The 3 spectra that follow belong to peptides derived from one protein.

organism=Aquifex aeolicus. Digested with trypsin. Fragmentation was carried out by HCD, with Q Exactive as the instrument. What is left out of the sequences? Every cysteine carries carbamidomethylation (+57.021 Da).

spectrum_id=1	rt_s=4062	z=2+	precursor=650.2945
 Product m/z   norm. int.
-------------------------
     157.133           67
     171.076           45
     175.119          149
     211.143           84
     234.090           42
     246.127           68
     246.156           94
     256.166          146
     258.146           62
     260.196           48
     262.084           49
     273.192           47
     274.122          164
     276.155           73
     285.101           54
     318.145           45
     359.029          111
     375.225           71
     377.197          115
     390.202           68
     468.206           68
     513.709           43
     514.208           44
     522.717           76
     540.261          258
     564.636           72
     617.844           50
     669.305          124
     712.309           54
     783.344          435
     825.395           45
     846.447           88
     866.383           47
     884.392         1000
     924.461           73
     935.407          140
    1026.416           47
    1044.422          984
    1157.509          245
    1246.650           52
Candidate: AALCTNEYMAR
Certainty: 99%
Fragment ions: y1 +R at 175.119, y2 +A at 246.156, y3 +M at 377.197, y4 +Y at 540.261, y5 +E at 669.305, y6 +N at 783.344, y7 +T at 884.392, y8 +C at 1044.422, y8++ at 522.717, y9 +L at 1157.509, b3 +AAL at 256.166, y7-H2O at 866.383, y8-H2O at 1026.416, y8-H2O++ at 513.709, y8-NH3++ at 514.208, internal CT-CO at 234.090, internal LC-CO at 246.127, internal CT at 262.084, internal LC at 274.122

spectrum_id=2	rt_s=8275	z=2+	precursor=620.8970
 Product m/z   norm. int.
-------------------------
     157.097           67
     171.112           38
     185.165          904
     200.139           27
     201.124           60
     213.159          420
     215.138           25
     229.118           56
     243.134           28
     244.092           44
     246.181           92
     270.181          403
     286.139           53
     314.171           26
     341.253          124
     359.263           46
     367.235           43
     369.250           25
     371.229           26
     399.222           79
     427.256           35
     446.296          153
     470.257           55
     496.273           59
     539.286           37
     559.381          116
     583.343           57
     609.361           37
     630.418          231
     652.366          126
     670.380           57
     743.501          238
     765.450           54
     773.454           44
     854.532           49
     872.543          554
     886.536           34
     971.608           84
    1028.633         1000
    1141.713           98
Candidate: VLGVELALSIVK
Certainty: 99%
Fragment ions: y2 +VK at 246.181, y3 +I at 359.263, y4 +S at 446.296, y5 +L at 559.381, y6 +A at 630.418, y7 +L at 743.501, y8 +E at 872.543, y9 +V at 971.608, y10 +G at 1028.633, y11 +L at 1141.713, b2 +VL at 213.159, b3 +G at 270.181, b4 +V at 369.250, y3-H2O at 341.253, y8-H2O at 854.532, a2 at 185.165, internal GV at 157.097, internal LG at 171.112, internal LS at 201.124, internal EL-CO at 215.138, internal VE at 229.118, internal EL at 243.134, internal GVE at 286.139, internal ELA at 314.171, internal LGVE at 399.222, internal ELAL at 427.256
Apparently also in the isolation window: DGALLGIVESIR, charge 2, m/z 621.86; its peaks: b3 at 244.092, b5 at 470.257, y7 at 773.454, y8 at 886.536

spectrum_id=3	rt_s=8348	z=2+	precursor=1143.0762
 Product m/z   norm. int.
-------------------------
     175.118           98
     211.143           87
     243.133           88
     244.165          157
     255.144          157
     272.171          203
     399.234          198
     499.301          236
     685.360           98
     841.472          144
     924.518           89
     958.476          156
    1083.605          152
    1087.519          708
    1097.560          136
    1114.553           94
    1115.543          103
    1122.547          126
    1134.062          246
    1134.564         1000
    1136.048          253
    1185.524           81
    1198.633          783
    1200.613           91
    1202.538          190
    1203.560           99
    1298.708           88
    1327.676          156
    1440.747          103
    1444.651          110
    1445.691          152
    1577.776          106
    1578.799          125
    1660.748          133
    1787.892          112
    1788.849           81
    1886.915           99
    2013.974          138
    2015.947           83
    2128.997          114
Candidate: RLEIISEIEDEICGENIPR
Certainty: 99%
Fragment ions: y1 +R at 175.118, y2 +P at 272.171, y4 +NI at 499.301, y6 +GE at 685.360, y8 +IC at 958.476, y9 +E at 1087.519, y10 +D at 1202.538, y12 +IE at 1444.651, y14 +SE at 1660.748, y16 +II at 1886.915, y17 +E at 2015.947, b3 +RLE at 399.234, b7 at 841.472, b9 +IE at 1083.605, b10 +D at 1198.633, b11 +E at 1327.676, b12 +I at 1440.747, b17 at 2013.974, y2-NH3 at 255.144, y10-NH3 at 1185.524, precursor-H2O++ at 1134.062, precursor-NH3++ at 1134.564, internal IP at 211.143, internal LE at 243.133

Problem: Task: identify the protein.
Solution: Ribose 5-phosphate isomerase B (rpiB, O67211).

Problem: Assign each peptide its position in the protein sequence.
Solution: AALCTNEYMAR (83-93), VLGVELALSIVK (110-121), RLEIISEIEDEICGENIPR (136-154).

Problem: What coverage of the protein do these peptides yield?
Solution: covered=42; length=154 residues; coverage=27%